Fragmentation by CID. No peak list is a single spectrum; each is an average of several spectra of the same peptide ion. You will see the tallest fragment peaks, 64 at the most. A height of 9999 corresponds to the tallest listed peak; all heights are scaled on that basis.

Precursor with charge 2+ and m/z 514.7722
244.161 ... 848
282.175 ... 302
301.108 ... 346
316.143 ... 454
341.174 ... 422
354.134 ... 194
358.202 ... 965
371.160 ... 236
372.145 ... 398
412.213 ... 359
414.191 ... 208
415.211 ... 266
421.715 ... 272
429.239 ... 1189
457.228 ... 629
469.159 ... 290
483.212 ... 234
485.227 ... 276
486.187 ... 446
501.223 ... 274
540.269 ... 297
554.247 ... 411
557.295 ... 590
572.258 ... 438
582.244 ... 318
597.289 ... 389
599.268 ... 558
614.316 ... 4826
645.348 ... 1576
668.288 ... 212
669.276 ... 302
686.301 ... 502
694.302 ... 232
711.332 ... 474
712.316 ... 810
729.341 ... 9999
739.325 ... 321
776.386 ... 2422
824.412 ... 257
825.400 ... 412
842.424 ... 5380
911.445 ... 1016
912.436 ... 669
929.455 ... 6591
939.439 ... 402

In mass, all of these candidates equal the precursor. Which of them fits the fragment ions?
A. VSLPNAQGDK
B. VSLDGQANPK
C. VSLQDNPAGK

Best fit: B

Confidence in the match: confident
Annotated peaks:
  244.161 y2
  358.202 y3
  429.239 y4
  557.295 y5
  614.316 y6
  729.341 y7
  842.424 y8
  421.715 y8^2+
  929.455 y9
  415.211 b4
  341.174 y3-NH3
  412.213 y4-NH3
  540.269 y5-NH3
  597.289 y6-NH3
  711.332 y7-H2O
  712.316 y7-NH3
  824.412 y8-H2O
  825.400 y8-NH3
  911.445 y9-H2O
  282.175 b3-H2O
  301.108 int(DGQ)
  316.143 int(SLD)
  371.160 int(GQAN)
  372.145 int(DGQA)
  414.191 int(LDGQ)
  912.436 y9-H2O M+1